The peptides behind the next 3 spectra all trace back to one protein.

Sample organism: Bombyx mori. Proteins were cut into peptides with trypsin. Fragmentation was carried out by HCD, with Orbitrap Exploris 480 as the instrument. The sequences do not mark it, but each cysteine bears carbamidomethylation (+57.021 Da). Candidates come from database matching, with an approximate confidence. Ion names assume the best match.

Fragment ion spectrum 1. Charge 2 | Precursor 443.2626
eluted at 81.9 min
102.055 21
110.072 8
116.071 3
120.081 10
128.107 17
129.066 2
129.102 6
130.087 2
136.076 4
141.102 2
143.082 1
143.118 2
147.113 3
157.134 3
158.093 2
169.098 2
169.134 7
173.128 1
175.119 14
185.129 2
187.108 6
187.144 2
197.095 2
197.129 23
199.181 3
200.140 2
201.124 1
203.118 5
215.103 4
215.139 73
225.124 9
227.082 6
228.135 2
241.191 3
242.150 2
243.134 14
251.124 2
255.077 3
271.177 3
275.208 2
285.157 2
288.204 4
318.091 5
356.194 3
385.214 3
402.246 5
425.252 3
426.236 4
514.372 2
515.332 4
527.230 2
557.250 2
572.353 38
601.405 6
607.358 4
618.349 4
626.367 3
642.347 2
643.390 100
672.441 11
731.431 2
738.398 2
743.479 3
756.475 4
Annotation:
ion	m/z
a1	102.055
int. AG	129.066
int. LA-CO	157.134
y1-NH3	158.093
y1	175.119
int. LA	185.129
int. LN-CO	200.140
a2	215.139
b2-H2O	225.124
int. LN	228.135
int. LAG	242.150
b2	243.134
y2-NH3	271.177
int. GLN	285.157
y2	288.204
int. AGLN	356.194
y3	402.246
y4	515.332
y5	572.353
y6-NH3	626.367
y6	643.390
y7	756.475
Top candidate: [Acetyl]-SLAGLNLR [probable, 85%]

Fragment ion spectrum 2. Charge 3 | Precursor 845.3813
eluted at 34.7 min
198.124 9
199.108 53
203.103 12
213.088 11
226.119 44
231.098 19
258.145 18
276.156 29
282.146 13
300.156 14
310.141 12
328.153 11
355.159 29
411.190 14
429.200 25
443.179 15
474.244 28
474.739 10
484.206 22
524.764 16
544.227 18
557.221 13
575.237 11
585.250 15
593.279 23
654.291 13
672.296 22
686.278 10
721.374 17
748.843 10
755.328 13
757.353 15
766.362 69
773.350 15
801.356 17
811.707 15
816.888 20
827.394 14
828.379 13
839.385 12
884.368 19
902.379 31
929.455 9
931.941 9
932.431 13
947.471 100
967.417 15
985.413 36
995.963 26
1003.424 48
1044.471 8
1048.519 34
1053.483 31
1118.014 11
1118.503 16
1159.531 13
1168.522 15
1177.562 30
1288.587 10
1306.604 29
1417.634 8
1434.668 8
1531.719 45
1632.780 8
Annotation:
ion	m/z
int. PQ-CO	198.124
b2	199.108
y3++	203.103
int. TE-H2O	213.088
int. PQ	226.119
int. TE	231.098
y2-H2O	258.145
y2	276.156
b3-H2O	282.146
b3	300.156
int. PTE-H2O	310.141
int. PTE	328.153
b4-H2O	411.190
b4	429.200
int. PTEN[Deamidated]	443.179
y8++	474.244
int. PQEE	484.206
y9++	524.764
b5	544.227
int. PQEET	585.250
y5	593.279
y6	721.374
b8-H2O	755.328
y13-H2O++	757.353
y13++	766.362
y22+++	811.707
y14++	816.888
prec-H2O+++	839.385
b9-H2O	884.368
b9	902.379
y8-H2O	929.455
y16++	931.941
y8	947.471
b10-H2O	985.413
y18++	995.963
b10	1003.424
y19-H2O++	1044.471
y9	1048.519
y19++	1053.483
y21++	1168.522
y10	1177.562
y11-H2O	1288.587
y11	1306.604
y12-NH3	1417.634
y12	1434.668
y13	1531.719
y14	1632.780
Top candidate: TPTEN[Deamidated]GATETPQEETPEKSTEEK [probable, 95%]

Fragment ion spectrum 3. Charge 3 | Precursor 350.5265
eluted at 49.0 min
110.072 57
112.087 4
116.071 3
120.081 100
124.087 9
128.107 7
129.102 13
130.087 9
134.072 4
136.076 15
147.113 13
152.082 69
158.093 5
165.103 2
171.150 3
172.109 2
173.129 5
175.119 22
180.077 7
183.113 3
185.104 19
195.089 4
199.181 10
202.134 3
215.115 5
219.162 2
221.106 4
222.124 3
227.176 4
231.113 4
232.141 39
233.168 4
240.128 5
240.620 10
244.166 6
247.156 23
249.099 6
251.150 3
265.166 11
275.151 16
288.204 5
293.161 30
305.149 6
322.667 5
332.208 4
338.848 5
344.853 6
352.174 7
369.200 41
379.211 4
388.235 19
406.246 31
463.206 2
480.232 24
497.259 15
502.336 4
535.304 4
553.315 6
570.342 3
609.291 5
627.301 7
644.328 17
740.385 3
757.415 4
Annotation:
ion	m/z
H immonium	110.072
R-NH3 immonium	112.087
F immonium	120.081
a1	152.082
y1-NH3	158.093
y1	175.119
b1	180.077
y3++	185.104
int. HG	195.089
int. LL-CO	199.181
y2-NH3	215.115
int. LL	227.176
y2	232.141
y4-NH3++	240.620
a2	265.166
b2-H2O	275.151
b2	293.161
y5++	322.667
prec-NH3+++	344.853
y3-NH3	352.174
y3	369.200
y6++	379.211
b3-H2O	388.235
b3	406.246
y4-NH3	480.232
y4	497.259
b4-H2O	535.304
b4	553.315
y5-NH3	627.301
y5	644.328
y6-NH3	740.385
y6	757.415
Top candidate: [Acetyl]-HLLFQHGR [probable, 90%]

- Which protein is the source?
  Enoyl reductase (ER) domain-containing protein (100101183, A0A8R2C9J6).

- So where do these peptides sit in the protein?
  TPTENGATETPQEETPEKSTEEK (16-38), SLAGLNLR (321-328), HLLFQHGR (329-336).

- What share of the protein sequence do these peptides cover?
  39 of 460 residues, which is 8%.